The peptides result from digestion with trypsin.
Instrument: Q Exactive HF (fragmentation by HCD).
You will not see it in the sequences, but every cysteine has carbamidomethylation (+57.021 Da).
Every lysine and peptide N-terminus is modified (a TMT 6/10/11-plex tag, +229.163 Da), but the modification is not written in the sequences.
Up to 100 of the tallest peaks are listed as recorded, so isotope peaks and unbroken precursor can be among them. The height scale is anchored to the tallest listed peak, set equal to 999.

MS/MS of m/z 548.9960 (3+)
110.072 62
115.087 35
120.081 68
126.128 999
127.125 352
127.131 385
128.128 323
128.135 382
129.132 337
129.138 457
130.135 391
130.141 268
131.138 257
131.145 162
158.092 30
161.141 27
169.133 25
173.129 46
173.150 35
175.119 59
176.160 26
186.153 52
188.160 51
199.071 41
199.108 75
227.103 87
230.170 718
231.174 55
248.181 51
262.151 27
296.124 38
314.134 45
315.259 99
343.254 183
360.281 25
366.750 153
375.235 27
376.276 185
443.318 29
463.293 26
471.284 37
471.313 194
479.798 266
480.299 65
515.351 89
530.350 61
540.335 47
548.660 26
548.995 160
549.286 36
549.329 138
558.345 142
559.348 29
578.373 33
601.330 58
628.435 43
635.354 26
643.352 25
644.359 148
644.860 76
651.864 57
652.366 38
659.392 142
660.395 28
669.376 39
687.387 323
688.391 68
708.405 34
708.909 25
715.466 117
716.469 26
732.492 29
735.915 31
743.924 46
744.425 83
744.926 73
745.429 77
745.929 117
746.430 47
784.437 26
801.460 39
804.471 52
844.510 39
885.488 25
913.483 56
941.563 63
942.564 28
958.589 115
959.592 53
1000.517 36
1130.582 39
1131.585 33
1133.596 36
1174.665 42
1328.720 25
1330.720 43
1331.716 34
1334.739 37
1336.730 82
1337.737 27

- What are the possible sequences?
  LQSEPESIRK
Reliability: 99%

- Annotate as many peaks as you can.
  126.128 reporter, 230.170 intact tag, 129.138 reporter, 130.135 reporter, 127.131 reporter, 128.135 reporter, 127.125 reporter, 129.132 reporter, 128.128 reporter, 687.387 b4, 130.141 reporter, 479.798 y6++, 131.138 reporter, 471.313 b2, 376.276 y1, 343.254 b1, 131.145 reporter, 548.995 parent+++, 366.750 y4++, 659.392 a4, 558.345 b3, 549.329 parent+++ iso1, 715.466 y4-NH3, 958.589 y6, 315.259 a1, 515.351 y2-NH3, 227.103 int. EP, 199.108 int. EP-CO, 688.391 b4 iso1, 480.299 y6++ iso1, 941.563 y6-NH3, 530.350 a3, 651.864 y9++, 913.483 b6, 231.174 intact tag iso1, 959.592 y6 iso1, 540.335 b3-H2O, 314.134 int. SEP, 628.435 y3-NH3, 1174.665 y8, 669.376 b4-H2O, 844.510 y5-NH3, 296.124 int. SEP-H2O, 652.366 y9++ iso1, 471.284 y6-NH3++, 1000.517 b7, 559.348 b3 iso1, 732.492 y4, 443.318 a2, 660.395 a4 iso1, 942.564 y6-NH3 iso1, 716.469 y4-NH3 iso1, 784.437 b5, 635.354 b9++, 643.352 y9-NH3++, 885.488 a6